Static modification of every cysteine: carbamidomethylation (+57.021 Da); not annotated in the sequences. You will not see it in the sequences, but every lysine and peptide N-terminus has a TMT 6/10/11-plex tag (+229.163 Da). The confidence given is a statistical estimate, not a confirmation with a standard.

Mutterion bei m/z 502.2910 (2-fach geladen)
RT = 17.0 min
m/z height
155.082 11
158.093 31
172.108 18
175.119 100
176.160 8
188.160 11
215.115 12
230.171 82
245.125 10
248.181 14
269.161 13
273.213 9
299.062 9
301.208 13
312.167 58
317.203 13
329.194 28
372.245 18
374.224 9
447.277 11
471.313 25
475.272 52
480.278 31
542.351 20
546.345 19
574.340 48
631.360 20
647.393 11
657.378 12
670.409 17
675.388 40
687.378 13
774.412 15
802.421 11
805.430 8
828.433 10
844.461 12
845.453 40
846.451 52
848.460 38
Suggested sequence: SGTVTPGR
Confidence in the match: very high
PTMs: only the fixed ones; Mass error: +1.3 ppm; Intensity explained: 57%; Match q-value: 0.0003; Source protein: Neuronal growth regulator 1 (Negr1, Q80Z24); Taxon: Mus musculus
Explained peaks:
internal PG 155.082
y(1)-NH3+ 158.093
y(1)+ 175.119
y(2)-NH3+ 215.115
whole tag 230.171
y(3)-NH3+ 312.167
b(1)+ 317.203
y(3)+ 329.194
b(2)+ 374.224
a(3)+ 447.277
b(3)+ 475.272
a(4)+ 546.345
b(4)+ 574.340
a(5)+ 647.393
b(5)-H2O+ 657.378
b(5)+ 675.388
y(7)+ 687.378

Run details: Taxon: Mus musculus. Sample conditions: material: spinal cord, Triton X-100 insoluble fraction; extract: 0.5% Triton X-100 insoluble fraction. The proteins were cleaved with trypsin. The peptides were measured on Orbitrap Fusion Lumos.